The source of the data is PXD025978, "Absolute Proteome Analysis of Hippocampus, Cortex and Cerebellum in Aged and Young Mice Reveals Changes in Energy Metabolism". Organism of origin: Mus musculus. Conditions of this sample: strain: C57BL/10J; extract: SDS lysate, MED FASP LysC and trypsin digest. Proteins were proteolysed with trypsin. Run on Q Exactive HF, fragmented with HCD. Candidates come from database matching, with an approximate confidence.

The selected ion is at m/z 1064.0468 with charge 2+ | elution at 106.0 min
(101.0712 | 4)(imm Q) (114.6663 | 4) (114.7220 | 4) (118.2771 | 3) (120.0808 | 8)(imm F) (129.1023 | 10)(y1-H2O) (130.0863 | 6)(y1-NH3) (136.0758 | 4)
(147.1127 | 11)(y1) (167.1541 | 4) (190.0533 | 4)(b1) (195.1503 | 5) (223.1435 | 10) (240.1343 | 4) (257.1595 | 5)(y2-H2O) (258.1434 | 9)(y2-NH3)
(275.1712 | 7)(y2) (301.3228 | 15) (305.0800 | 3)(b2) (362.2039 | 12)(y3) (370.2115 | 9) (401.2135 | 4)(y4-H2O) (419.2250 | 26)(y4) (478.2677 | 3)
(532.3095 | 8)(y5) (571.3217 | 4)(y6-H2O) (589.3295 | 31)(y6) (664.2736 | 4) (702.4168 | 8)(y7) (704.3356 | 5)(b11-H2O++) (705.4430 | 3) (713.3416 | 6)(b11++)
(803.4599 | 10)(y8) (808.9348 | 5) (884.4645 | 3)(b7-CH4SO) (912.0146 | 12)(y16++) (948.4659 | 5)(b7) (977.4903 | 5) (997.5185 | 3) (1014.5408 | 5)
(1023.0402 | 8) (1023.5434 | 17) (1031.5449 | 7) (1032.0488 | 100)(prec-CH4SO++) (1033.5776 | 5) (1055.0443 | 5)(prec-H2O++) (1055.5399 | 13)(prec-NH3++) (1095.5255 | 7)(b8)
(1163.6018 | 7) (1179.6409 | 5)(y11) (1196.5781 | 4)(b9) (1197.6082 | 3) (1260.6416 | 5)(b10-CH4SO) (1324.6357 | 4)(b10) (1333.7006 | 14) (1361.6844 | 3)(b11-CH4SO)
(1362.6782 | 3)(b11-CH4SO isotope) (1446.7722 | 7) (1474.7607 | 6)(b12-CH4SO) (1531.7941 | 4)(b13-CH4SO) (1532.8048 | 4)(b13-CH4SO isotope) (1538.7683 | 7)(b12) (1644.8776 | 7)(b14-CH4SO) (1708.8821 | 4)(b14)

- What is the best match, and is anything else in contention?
    [Acetyl]-M[Oxidation]DFLRNLFTQTLGLGSQK, near certain, 99%

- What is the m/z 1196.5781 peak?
  For m/z 1196.5781, the assignment is b9: the first 9 residues (MDFLRNLFT), charge 1+.